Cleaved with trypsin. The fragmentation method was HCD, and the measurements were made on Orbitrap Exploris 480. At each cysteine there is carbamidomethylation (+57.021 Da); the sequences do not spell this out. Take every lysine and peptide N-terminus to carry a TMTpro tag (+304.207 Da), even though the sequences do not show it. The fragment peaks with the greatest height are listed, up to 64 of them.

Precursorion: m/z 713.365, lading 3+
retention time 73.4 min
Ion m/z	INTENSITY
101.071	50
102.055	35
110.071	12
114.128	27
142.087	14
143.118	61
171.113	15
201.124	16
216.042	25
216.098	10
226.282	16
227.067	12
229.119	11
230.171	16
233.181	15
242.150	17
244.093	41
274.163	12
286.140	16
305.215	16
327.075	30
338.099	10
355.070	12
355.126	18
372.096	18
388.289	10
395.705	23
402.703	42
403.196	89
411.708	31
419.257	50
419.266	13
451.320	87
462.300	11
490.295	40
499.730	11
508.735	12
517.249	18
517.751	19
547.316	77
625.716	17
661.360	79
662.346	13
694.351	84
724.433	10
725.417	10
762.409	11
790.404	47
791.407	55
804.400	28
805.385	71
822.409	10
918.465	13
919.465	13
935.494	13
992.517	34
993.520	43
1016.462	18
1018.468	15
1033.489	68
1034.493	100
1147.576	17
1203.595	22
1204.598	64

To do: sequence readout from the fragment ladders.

Neutral precursor mass: 2137.073 Da, from m/z 713.365 at charge 3+.

For the y series, read from the C-terminus and start from water plus a proton (19.018):
y1 451.320: +432.302 = K(+304.21)
y2 694.351: +243.031 = Y(+79.97)
y3 822.409: +128.058 = Q
y4 935.494: +113.085 = L/I
y5 992.517: +57.023 = G
From: last y ion; to: whole peptide (MH+); difference: 1145.56 = an unassigned stretch

Beginning at a proton (1.007), read the b ions from the N-terminus:
b1 419.257: +418.250 = N with the terminal +304.21
b2 490.295: +71.038 = A
b3 547.316: +57.021 = G
b4 661.360: +114.044 = N
b5 790.404: +129.044 = E
b6 918.465: +128.061 = Q
b7 1033.489: +115.024 = D
b9 1203.595: +170.106 = a gap, perhaps A + V, or G + L/I

Across the two ladders, b 1033.489 to the complement of y 992.517: 113.08 = L/I

Peptide match NAGNEQDLGIQY[Phospho]K; calc. mass 2137.070 Da. The ladders do not distinguish L from I.

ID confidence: confident
Matched peaks: 101.071 is imm. Q, 102.055 is imm. E, 143.118 is int(LG-28), 171.113 is int(LG), 201.124 is int(DL-28), 216.042 is imm. Y(ph), 216.098 is int(NE-28), 229.119 is int(DL), 242.150 is int(IQ), 244.093 is int(NE), 286.140 is int(DLG), 305.215 is intact tag, 372.096 is int(QY[Phospho]), 403.196 is y3-17^2+, 411.708 is y3^2+, 419.257 is b1, 451.320 is y1, 462.300 is a2, 490.295 is b2, 547.316 is b3, 661.360 is b4, 694.351 is y2, 762.409 is a5, 790.404 is b5, 804.400 is y3-18, 805.385 is y3-17, 822.409 is y3, 918.465 is b6, 919.465 is b6 isotope, 935.494 is y4, 992.517 is y5, 1016.462 is b7-17, 1033.489 is b7, 1203.595 is b9